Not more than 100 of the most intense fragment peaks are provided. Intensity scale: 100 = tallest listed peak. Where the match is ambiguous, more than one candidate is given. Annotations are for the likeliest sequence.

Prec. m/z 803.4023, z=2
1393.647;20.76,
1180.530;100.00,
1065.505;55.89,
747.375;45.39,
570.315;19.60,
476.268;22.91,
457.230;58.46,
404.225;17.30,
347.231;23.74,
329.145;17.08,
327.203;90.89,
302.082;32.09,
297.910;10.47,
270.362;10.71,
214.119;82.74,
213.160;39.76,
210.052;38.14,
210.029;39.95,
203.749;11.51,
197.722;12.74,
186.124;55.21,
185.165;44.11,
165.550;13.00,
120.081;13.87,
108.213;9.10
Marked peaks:
| m/z | ion |
|---|---|
| 120.081 | imm(F) |
| 185.165 | a2 |
| 186.124 | int. VN-CO |
| 213.160 | b2 |
| 214.119 | int. VN |
| 327.203 | b3 |
| 329.145 | int. NVD |
| 404.225 | y4 |
| 747.375 | y8 |
| 1065.505 | y12 |
| 1180.530 | y13 |
| 1393.647 | y15 |
Best hit: LVNVDGGGFSGQAGATR [90%]
Formula: C67H108N22O24
Mass error: -0.4 ppm
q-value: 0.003
Species: Liquorilactobacillus hordei
Termini: one end was not made by the enzyme
Order not shown by the fragments: L1-V2, G6-F9, S10-A13, G14-R17

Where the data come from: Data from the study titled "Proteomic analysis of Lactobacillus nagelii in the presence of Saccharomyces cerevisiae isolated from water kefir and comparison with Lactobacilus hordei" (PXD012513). Proteolysis was carried out with trypsin. Fragmentation was carried out by HCD, with Q Exactive HF as the instrument.